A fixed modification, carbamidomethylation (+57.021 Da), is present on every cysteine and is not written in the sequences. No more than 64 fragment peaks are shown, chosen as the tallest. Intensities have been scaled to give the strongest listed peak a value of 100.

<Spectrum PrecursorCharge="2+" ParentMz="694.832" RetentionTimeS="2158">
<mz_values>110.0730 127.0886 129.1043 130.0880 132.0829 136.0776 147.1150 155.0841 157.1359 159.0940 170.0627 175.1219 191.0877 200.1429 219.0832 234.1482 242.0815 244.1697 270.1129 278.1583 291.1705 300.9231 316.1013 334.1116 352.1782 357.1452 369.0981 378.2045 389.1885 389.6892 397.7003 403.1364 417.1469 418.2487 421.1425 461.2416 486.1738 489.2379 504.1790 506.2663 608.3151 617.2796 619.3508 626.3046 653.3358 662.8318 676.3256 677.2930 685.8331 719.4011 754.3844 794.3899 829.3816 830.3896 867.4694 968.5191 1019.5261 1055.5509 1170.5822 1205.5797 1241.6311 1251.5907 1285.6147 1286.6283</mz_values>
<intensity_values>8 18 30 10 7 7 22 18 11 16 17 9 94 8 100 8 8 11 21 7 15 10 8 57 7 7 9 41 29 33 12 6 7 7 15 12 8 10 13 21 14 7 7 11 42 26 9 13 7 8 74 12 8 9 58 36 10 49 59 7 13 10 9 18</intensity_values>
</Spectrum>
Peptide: M[Oxidation]ADSTLTFQSGSK (prob. 0.99)
Modified residues: oxidation on M1
Elemental formula: C57H93N15O23S
Theoretical neutral mass: 1387.6289 Da
Intensity explained: 67%
Measured neutral mass: 1387.649 Da
Fragment matches: 129.1043 y1-H2O+, 130.0880 y1-NH3+, 147.1150 y1+, 155.0841 b2-CH4SO+, 191.0877 a2+, 219.0832 b2+, 234.1482 y2+, 270.1129 b3-CH4SO+, 291.1705 y3+, 316.1013 b3-H2O+, 334.1116 b3+, 357.1452 b4-CH4SO+, 378.2045 y4+, 403.1364 b4-H2O+, 421.1425 b4+, 489.2379 y5-NH3+, 504.1790 b5-H2O+, 506.2663 y5+, 653.3358 y6+, 662.8318 precursor-CH4SO++, 685.8331 precursor-H2O++, 754.3844 y7+, 867.4694 y8+, 968.5191 y9+, 1055.5509 y10+, 1170.5822 y11+

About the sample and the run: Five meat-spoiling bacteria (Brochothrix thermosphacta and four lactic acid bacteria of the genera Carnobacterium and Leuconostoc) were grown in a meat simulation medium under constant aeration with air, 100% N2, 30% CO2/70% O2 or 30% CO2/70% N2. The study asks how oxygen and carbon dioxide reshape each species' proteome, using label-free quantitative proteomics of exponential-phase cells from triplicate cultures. The sample: material: bacterial cells; medium: meat simulation medium; time: exponential growth phase. The peptides result from digestion with trypsin. Measured on Q Exactive HF-X (HCD).